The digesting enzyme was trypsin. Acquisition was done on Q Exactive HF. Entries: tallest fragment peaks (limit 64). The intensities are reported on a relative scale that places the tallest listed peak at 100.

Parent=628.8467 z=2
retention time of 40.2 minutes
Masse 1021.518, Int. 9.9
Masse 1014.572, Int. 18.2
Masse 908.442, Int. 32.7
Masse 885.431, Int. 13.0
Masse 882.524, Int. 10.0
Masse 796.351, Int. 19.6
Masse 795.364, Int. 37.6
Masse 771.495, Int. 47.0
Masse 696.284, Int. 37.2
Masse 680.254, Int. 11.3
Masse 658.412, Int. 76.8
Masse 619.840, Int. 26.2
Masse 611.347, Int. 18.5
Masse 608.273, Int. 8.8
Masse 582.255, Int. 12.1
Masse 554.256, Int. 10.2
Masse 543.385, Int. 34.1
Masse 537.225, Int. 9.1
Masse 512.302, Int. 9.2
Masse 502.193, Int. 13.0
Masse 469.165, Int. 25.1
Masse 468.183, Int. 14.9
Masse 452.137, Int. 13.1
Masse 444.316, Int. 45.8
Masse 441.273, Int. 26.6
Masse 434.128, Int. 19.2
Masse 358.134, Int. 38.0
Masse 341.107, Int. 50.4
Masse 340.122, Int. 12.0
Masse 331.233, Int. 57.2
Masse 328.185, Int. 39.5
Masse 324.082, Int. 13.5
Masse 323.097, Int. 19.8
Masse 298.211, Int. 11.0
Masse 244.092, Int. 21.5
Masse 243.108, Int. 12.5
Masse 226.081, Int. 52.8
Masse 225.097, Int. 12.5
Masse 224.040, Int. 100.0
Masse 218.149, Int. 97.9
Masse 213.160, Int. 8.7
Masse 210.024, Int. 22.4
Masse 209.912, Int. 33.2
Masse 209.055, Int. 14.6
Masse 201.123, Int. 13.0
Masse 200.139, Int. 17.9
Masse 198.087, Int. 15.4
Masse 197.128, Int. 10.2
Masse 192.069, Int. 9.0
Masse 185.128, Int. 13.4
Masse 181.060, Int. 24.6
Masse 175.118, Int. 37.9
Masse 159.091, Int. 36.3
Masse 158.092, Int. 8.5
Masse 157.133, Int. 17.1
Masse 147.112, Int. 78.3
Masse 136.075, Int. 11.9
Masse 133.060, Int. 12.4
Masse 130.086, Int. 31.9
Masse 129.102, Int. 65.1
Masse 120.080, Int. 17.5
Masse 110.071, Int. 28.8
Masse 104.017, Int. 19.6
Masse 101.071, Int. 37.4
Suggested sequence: QNDQIDVLLAK
Confidence in the match: 65%
Could also be: QNDQIDVLIAK (30%)
I/L variants: identical fragment masses.
Observed mass: 1255.679 Da
Matched peaks (top candidate): 147.112 is y1; 218.149 is y2; 331.233 is y3; 444.316 is y4; 543.385 is y5; 658.412 is y6; 771.495 is y7; 1014.572 is y9; 243.108 is b2; 358.134 is b3; 129.102 is y1-H2O; 130.086 is y1-NH3; 200.139 is y2-H2O; 201.123 is y2-NH3; 882.524 is y8-NH3; 441.273 is y8-H2O(2+); 225.097 is b2-H2O; 226.081 is b2-NH3; 340.122 is b3-H2O; 341.107 is b3-NH3; 468.183 is b4-H2O; 469.165 is b4-NH3; 582.255 is b5-NH3; 795.364 is b7-H2O; 796.351 is b7-NH3; 908.442 is b8-H2O; 1021.518 is b9-H2O; 101.071 is a1; 619.840 is parent-H2O(2+); 157.133 is internal-LA-CO; 185.128 is internal-LA; 213.160 is internal-VL; 244.092 is internal-DQ; 298.211 is internal-LLA; 328.185 is internal-IDV